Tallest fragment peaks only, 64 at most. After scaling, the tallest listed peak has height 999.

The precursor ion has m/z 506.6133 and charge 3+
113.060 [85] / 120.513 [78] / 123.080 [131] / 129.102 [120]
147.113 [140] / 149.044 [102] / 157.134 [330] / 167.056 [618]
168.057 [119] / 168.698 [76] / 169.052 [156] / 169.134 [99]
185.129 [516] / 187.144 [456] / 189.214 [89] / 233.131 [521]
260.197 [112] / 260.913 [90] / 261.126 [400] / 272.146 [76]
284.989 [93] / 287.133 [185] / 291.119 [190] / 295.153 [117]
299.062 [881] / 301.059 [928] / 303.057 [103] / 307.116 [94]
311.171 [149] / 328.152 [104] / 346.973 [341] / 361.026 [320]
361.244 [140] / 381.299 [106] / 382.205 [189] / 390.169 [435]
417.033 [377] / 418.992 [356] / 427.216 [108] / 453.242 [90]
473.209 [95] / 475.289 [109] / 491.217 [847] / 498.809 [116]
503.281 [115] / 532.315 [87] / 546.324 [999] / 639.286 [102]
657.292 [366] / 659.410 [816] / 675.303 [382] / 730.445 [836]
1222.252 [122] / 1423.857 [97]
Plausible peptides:
1) M(+15.99)IETPSIALANTIK (confidence 99%)
Explained intensity: 51%
Source protein: Sodium:phosphate symporter (CD630_32860, Q180D0)
Protein positions: 329-342
Observed mass: 1516.818 Da
Ion assignments:
546.324 y5
491.217 b4
730.445 y7
659.410 y6
233.131 a2
185.129 int(IA)
390.169 b3
261.126 b2
675.303 b6
657.292 b6-H2O
157.134 int(IA-CO)
287.133 int(ANT)
361.244 y3
147.113 y1
129.102 y1-H2O
260.197 y2
475.289 y4
427.216 b4-CH4SO
328.152 int(ETP)
473.209 b4-H2O

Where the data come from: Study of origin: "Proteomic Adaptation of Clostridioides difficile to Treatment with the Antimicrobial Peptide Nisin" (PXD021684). This sample is of Clostridioides difficile 630 origin. The study follows the proteome of Clostridioides difficile 630Δerm adapting to a sublethal dose of the antimicrobial peptide nisin. Cultures in three biological replicates were sampled before treatment and 90 and 180 min after nisin addition. Cytosolic and membrane-enriched fractions were analysed separately by gel-based LC-MS/MS. Sample conditions: strain: 630Δerm; genotype: wild type; material: cells; medium: brain heart infusion; treatment: none (control, before nisin); time: 0 min; extract: membrane fraction; method: Q Exactive, top10 DDA. Proteolysis: trypsin. The spectra were recorded with HCD fragmentation.